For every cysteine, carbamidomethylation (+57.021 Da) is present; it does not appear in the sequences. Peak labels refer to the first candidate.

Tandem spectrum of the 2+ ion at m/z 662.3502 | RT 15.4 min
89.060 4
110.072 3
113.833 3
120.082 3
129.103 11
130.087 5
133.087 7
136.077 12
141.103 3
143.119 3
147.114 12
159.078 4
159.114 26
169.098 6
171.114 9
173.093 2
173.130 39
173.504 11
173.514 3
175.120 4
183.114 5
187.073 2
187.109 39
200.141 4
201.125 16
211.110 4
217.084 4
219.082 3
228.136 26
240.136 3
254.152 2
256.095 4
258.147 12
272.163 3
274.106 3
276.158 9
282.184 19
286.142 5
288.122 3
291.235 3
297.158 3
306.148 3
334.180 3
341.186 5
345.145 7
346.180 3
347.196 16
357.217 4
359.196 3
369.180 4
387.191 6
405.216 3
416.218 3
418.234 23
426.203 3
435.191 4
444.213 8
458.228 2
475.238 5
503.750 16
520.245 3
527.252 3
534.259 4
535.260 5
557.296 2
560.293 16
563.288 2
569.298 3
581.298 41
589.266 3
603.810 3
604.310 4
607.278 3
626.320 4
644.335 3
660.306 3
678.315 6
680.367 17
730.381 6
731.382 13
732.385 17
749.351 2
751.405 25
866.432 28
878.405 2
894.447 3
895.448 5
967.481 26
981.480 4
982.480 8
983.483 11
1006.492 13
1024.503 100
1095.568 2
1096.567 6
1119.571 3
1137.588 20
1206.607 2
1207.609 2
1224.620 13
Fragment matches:
* 147.11 = y1+
* 276.16 = y2+
* 347.20 = y3+
* 418.23 = y4+
* 581.30 = y5+
* 680.37 = y6+
* 751.41 = y7+
* 866.43 = y8+
* 967.48 = y9+
* 1024.50 = y10+
* 1137.59 = y11+
* 569.30 = y11++
* 1224.62 = y12+
* 187.11 = b2+
* 357.22 = b4+
* 644.34 = b7+
* 129.10 = y1-H2O+
* 130.09 = y1-NH3+
* 258.15 = y2-H2O+
* 563.29 = y5-H2O+
* 475.24 = y9-H2O++
* 1006.49 = y10-H2O+
* 503.75 = y10-H2O++
* 1119.57 = y11-H2O+
* 560.29 = y11-H2O++
* 1206.61 = y12-H2O+
* 603.81 = y12-H2O++
* 169.10 = b2-H2O+
* 282.18 = b3-H2O+
* 626.32 = b7-H2O+
* 159.11 = a2+
* 143.12 = IG-CO internal
* 159.08 = GT internal
* 171.11 = IG internal
* 173.13 = SI-CO internal
* 183.11 = SI-H2O internal
* 187.07 = DA internal
* 201.13 = SI internal
* 217.08 = TD internal
* 254.15 = IGT-H2O internal
* 256.10 = GTD-H2O internal
* 272.16 = IGT internal
* 274.11 = GTD internal
* 286.14 = DAV internal
* 288.12 = TDA internal
* 306.15 = YAA internal
* 334.18 = AVY internal
* 345.15 = GTDA internal
* 359.20 = SIGT internal
* 387.19 = IGTD internal
* 405.22 = AVYA internal
* 435.19 = YAAE internal
* 136.08 = immonium Y
* 604.31 = y12-H2O++ isotope
* 1207.61 = y12-H2O+ isotope
Rank 1: VSIGTDAVYAAEK (prob. 0.99)
Elemental formula: C58H94N14O21
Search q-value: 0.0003
From protein: Imidazole glycerol phosphate synthase hisHF (HIS7, P33734)
Measured neutral mass: 1322.686 Da
Order not fixed by the main ion series: none

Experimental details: Sample source (organism): Saccharomyces cerevisiae. Experimental condition: method: nano C18 LC, Orbitrap Fusion DDA, label-free. The sample was digested using trypsin. These are HCD spectra.